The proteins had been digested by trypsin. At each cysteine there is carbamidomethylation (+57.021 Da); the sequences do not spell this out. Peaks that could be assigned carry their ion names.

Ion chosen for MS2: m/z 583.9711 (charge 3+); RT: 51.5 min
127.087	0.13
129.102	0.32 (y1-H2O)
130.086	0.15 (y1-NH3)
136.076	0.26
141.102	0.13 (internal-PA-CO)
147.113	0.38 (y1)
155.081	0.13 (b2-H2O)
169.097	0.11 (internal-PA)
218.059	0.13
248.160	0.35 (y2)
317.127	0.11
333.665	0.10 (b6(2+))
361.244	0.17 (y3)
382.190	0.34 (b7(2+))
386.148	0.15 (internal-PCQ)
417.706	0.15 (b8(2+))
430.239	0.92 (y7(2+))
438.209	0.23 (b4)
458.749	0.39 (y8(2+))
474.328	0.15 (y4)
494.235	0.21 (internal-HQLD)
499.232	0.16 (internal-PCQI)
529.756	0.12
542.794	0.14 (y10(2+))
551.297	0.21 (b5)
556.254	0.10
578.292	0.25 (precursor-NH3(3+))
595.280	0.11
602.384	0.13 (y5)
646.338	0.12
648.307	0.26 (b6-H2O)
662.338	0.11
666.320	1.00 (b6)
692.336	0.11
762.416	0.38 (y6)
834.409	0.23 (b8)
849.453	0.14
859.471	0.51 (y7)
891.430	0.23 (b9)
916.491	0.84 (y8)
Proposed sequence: ATHQLDPAGPCQIITK
Estimated confidence: 0.99
Other contenders: -
Precursor mass error: +2.0 ppm; Share of listed intensity explained: 86%; Bond coverage: 12 of 15; Order not fixed by the main ion series: A1-Q4